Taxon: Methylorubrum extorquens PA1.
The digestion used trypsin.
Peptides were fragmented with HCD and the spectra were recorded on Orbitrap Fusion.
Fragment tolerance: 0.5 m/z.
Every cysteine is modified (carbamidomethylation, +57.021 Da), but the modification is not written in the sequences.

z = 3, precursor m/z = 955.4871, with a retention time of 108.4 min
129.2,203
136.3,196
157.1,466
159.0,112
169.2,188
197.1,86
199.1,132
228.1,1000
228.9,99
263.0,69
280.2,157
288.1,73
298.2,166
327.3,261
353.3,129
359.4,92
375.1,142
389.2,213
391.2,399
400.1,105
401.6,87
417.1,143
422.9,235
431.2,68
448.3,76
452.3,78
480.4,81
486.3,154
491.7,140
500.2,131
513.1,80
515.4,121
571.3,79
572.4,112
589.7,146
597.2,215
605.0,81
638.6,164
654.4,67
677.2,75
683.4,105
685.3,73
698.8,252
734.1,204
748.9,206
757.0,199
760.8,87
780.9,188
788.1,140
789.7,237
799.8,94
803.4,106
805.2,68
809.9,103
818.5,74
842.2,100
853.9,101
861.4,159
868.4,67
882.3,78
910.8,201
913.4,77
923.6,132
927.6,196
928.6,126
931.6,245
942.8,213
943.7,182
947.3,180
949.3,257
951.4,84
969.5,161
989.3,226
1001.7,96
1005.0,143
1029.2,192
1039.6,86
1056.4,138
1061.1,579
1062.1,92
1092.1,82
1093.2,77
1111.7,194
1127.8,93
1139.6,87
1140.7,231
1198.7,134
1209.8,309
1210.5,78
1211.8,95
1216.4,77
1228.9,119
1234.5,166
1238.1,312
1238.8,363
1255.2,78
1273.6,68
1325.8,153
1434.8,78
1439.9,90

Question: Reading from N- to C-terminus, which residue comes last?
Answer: R, that is, arginine.

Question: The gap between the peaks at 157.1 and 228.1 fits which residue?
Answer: The gap comes to 71.0. The residue that fits is alanine (A), residue mass 71.0.

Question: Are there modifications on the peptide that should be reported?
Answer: Yes. Modification entry: carbamylation on the N-terminus.

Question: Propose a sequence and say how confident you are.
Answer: {"(carb)-IAYGPVTPADVEGLLDAGLTEGGEHALR": 0.90}

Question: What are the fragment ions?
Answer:
imm Y 136.3
b1 157.1
b2 228.1
y2 288.1
y3 359.4
b3 391.2
b4 448.3
y14+++ 480.4
y16++ 805.2
b8 842.2
y8 868.4
b9 913.4
y9-H2O 951.4
y9 969.5
b22++ 1092.1
b11 1127.8
y11 1139.6
y12 1210.5
y25++ 1238.1
y13 1325.8

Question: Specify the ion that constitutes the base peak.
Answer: m/z 228.1 is assigned as b2, that is, the first 2 residues (IA), charge 1+.

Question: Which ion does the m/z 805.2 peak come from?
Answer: The ion observed at m/z 805.2 is y16++. It represents the last 16 residues (GLLDAGLTEGGEHALR), charge 2+.

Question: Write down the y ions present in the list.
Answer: y2, y3, y8, y9, y11, y12, y13, y14, y16 and y25.